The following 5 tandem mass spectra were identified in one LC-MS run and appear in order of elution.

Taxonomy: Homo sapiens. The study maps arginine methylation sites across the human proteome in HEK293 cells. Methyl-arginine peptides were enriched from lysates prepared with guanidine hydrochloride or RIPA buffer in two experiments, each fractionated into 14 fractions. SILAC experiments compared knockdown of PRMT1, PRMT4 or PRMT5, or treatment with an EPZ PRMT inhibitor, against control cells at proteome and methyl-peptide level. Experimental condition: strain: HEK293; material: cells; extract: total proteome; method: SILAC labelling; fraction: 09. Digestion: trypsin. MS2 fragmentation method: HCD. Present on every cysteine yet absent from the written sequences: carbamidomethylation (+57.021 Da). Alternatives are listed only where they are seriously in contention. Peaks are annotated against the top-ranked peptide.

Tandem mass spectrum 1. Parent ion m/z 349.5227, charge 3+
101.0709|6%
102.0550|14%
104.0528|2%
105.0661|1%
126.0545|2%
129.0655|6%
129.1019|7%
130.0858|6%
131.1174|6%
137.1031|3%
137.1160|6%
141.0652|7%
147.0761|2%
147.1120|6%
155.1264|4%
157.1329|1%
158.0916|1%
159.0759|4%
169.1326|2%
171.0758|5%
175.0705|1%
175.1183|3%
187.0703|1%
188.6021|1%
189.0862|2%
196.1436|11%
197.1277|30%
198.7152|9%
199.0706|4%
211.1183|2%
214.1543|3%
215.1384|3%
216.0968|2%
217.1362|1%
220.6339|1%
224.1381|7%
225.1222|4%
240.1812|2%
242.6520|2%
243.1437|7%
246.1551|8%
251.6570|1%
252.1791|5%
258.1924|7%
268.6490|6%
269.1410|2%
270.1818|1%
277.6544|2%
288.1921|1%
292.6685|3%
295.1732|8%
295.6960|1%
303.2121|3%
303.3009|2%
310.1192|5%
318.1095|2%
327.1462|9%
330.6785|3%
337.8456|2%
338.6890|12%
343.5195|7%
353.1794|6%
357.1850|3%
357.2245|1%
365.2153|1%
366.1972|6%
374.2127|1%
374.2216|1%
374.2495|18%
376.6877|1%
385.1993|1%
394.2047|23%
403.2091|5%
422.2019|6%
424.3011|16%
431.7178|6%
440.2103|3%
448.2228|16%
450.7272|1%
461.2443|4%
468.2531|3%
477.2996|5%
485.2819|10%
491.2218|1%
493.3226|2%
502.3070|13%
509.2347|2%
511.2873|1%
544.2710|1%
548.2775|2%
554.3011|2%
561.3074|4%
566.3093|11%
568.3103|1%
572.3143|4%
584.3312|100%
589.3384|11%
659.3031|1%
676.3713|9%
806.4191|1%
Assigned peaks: y1 +K 147.1120, y2 +R 303.2121, y3 +A 374.2495, y4 +Q 502.3070, y4++ 251.6570, y5 +S 589.3384, y5++ 295.1732, y6 +S 676.3713, y6++ 338.6890, y7++ +E 403.2091, y7+++ 269.1410, b8++ 450.7272, y1-H2O 129.1019, y1-NH3 130.0858, y3-NH3 357.2245, y4-NH3 485.2819, y4-NH3++ 243.1437, y5-NH3 572.3143, y7-H2O++ 394.2047, b2-H2O 224.1381, b2-NH3 225.1222, b3-H2O 353.1794, b4-H2O 440.2103, a1 101.0709, a2 214.1543, precursor-H2O+++ 343.5195, imm E 102.0550
Best candidate: QLESSQARK
Confidence: 0.99
Other candidates: -

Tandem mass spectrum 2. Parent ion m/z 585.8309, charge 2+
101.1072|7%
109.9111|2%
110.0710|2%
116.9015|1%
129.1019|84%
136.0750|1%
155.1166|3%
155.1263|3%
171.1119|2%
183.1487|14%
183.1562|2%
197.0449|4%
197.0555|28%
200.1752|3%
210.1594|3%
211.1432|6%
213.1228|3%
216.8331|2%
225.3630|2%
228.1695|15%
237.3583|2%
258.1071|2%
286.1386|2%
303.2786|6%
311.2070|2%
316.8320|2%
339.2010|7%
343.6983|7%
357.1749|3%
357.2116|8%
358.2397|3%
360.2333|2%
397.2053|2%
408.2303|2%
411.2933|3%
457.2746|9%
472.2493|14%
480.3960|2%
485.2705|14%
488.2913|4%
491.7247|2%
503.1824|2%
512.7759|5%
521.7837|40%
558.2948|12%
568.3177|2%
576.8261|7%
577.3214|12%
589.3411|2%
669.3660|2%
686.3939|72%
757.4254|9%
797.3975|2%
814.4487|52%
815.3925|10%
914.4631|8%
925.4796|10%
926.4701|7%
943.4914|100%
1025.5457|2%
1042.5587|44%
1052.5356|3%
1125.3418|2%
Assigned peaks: y3 +GRK 360.2333, y4 +Q 488.2913, y5 +T 589.3411, y6 +P 686.3939, y6++ 343.6983, y7 +A 757.4254, y8 +G 814.4487, y9 +E 943.4914, y9++ 472.2493, y10 +V 1042.5587, y10++ 521.7837, b2 +KV 228.1695, b3 +E 357.2116, b5 +GA 485.2705, b10++ 512.7759, y1-H2O 129.1019, y6-NH3 669.3660, y9-H2O 925.4796, y9-NH3 926.4701, b2-H2O 210.1594, b2-NH3 211.1432, b3-H2O 339.2010, b4-NH3 397.2053, a1 101.1072, a2 200.1752, a5 457.2746, precursor-H2O++ 576.8261, precursor-NH3++ 577.3214, internal EGA 258.1071, internal VEG 286.1386, internal VEGA 357.1749
Best candidate: KVEGAPTQGRK
Confidence: 0.99
Other candidates: -

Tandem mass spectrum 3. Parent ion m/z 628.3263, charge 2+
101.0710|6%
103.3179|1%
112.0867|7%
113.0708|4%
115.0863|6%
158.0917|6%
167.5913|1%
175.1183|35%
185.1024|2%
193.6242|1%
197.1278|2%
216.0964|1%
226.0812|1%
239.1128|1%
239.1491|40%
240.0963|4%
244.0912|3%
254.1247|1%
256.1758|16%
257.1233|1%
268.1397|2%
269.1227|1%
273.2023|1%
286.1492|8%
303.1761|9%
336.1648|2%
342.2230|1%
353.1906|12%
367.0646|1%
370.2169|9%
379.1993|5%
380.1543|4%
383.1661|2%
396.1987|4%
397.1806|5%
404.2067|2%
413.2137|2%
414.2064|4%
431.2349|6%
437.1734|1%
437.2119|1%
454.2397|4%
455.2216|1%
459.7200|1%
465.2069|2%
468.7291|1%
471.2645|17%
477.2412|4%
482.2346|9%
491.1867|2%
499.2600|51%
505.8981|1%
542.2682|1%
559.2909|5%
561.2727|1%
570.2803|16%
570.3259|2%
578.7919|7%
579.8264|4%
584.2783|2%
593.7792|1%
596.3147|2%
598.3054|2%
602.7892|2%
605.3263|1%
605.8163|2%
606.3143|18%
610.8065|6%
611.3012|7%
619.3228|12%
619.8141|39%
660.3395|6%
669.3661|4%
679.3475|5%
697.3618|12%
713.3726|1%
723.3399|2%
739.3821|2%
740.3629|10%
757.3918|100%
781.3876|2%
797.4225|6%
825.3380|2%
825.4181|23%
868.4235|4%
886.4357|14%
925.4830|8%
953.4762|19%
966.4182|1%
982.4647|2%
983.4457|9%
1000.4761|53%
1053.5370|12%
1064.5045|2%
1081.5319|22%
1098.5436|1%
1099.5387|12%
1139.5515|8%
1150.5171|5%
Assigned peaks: y1 +R 175.1183, y2 +Q 303.1761, y3 +Q 431.2349, y4 +Q 559.2909, y5 +T 660.3395, y6 +P 757.3918, y6++ 379.1993, y7 +E 886.4357, y8 +N 1000.4761, y9++ +R 578.7919, b2 +VR 256.1758, b3 +N 370.2169, b4 +E 499.2600, b5 +P 596.3147, b6 +T 697.3618, b7 +Q 825.4181, b7++ 413.2137, b8 +Q 953.4762, b8++ 477.2412, b9 +Q 1081.5319, y1-NH3 158.0917, y2-NH3 286.1492, y3-NH3 414.2064, y4-NH3 542.2682, y6-H2O 739.3821, y6-NH3 740.3629, y7-H2O 868.4235, y8-H2O 982.4647, y8-NH3 983.4457, y9-NH3 1139.5515, y9-NH3++ 570.2803, b2-NH3 239.1491, b3-NH3 353.1906, b4-NH3 482.2346, b6-H2O 679.3475, b7-H2O++ 404.2067, b8-NH3++ 468.7291, b9-NH3 1064.5045, a3 342.2230, a4 471.2645, a6 669.3661, a7 797.4225, a8 925.4830, a9 1053.5370, precursor-H2O++ 619.3228, precursor-NH3++ 619.8141, internal NE-CO 216.0964, internal NE-H2O 226.0812, internal NE 244.0912, internal QQ 257.1233, internal PTQQ 455.2216, imm Q 101.0710, imm R-NH3 112.0867
Best candidate: VRNEPTQQQR
Confidence: 0.99
Other candidates: -

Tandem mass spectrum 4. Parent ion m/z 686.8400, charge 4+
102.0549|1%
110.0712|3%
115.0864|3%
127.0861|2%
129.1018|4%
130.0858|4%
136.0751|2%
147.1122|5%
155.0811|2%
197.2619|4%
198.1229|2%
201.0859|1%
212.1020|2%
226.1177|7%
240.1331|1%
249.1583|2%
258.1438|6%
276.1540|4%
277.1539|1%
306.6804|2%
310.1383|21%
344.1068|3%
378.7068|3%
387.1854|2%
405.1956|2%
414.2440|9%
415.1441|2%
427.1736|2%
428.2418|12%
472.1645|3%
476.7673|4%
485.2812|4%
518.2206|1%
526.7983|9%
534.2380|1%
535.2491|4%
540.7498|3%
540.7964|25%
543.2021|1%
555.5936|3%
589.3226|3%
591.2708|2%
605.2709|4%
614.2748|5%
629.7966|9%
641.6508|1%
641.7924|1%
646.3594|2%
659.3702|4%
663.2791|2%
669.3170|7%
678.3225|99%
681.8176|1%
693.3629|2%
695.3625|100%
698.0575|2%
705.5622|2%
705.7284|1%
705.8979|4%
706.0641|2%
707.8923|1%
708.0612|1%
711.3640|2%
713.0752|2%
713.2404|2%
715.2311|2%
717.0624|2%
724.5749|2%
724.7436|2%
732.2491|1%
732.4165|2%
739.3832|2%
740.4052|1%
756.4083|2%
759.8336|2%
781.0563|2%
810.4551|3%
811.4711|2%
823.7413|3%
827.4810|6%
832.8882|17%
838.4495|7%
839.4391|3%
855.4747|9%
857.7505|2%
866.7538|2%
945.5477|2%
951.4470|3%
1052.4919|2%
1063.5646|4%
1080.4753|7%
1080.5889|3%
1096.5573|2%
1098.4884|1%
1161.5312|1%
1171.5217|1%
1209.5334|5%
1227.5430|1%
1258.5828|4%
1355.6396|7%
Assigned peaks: y1 +K 147.1122, y2 +E 276.1540, y3 +E 405.1956, y4 +E 534.2380, y5 +E 663.2791, y9 1161.5312, y10 +P 1258.5828, y10++ 629.7966, y11 +P 1355.6396, y11++ 678.3225, y14++ +PPD 832.8882, y14+++ 555.5936, b5++ 306.6804, b7 +SG 756.4083, b7++ 378.7068, b8 +V 855.4747, b8++ 428.2418, b9++ +P 476.7673, b10 +Q 1080.5889, b10++ 540.7964, b11++ +P 589.3226, b13++ +PD 695.3625, b22+++ 823.7413, b23+++ +E 866.7538, y1-H2O 129.1018, y1-NH3 130.0858, y2-H2O 258.1438, y3-H2O 387.1854, y11-H2O++ 669.3170, b7-NH3 739.3832, b8-NH3 838.4495, b10-NH3 1063.5646, a8 827.4810, internal PQ-CO 198.1229, internal PQ 226.1177, internal PPD 310.1383, internal PQPPD 535.2491, internal PPVQRD 693.3629, imm E 102.0549
Best candidate: RRAVESGVPQPPDPPVQRDEEEEK
Confidence: 0.99
Other candidates: -

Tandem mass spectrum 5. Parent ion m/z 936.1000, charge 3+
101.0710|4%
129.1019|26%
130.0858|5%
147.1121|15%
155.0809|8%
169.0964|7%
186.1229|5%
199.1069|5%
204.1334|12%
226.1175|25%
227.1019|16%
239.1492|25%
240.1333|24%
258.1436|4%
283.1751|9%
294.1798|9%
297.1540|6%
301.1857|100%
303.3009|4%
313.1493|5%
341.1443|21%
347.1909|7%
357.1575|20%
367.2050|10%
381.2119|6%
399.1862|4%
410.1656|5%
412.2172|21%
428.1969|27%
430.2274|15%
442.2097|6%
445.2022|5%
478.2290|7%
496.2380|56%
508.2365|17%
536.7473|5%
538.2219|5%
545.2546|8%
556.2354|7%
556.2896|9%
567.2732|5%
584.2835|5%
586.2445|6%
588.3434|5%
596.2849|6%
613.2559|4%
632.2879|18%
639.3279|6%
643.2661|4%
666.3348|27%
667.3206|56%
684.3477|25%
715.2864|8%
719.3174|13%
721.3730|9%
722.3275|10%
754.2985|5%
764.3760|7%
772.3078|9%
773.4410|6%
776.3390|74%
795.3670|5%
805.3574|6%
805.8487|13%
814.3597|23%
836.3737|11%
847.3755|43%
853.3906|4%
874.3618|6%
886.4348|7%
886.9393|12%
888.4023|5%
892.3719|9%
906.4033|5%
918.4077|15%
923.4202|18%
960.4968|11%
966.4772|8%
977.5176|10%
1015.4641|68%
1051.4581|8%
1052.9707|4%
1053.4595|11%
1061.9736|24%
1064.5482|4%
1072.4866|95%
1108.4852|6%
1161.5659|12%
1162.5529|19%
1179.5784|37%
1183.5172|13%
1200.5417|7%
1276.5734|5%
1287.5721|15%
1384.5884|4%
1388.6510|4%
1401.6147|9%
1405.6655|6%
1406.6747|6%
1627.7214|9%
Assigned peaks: y1 +K 147.1121, y2 +G 204.1334, y3 +P 301.1857, y4 +E 430.2274, y5 +D 545.2546, y6 +S 632.2879, y7 +S 719.3174, y8 +G 776.3390, y9 +A 847.3755, y10 +A 918.4077, y11 +P 1015.4641, y11++ 508.2365, y12 +G 1072.4866, y12++ 536.7473, y13 +Q 1200.5417, y14 +S 1287.5721, y15 +N 1401.6147, y17 +PE 1627.7214, y17++ 814.3597, y22++ 1061.9736, b6 684.3477, b9 +PPV 977.5176, b10 +S 1064.5482, b11 +D 1179.5784, b13 +PE 1405.6655, y1-H2O 129.1019, y1-NH3 130.0858, y2-H2O 186.1229, y3-H2O 283.1751, y4-H2O 412.2172, y13-NH3 1183.5172, y15-NH3 1384.5884, y17-H2O++ 805.3574, y17-NH3++ 805.8487, y22-H2O++ 1052.9707, y22-NH3++ 1053.4595, b2-H2O 239.1492, b2-NH3 240.1333, b3-NH3++ 169.0964, b5-NH3 596.2849, b6-H2O 666.3348, b6-NH3 667.3206, b7-NH3 764.3760, b9-NH3 960.4968, b11-H2O 1161.5659, b11-NH3 1162.5529, b13-NH3 1388.6510, b15-NH3++ 795.3670, a1 101.0710, internal GP 155.0809, internal PE-CO 199.1069, internal PQ 226.1175, internal PE 227.1019, internal PPV 294.1798, internal GPAA 297.1540, internal PEN 341.1443, internal PQM 357.1575, internal PPVS 381.2119, internal PVSD 399.1862, internal PQMA 428.1969, internal PPVSD 496.2380, internal PENSQ 556.2354, internal PENSQG 613.2559, b13 isotope 1406.6747
Best candidate: QKPQMAPPVSDPENSQGPAAGSSDEPGK
Confidence: 0.99
Other candidates: -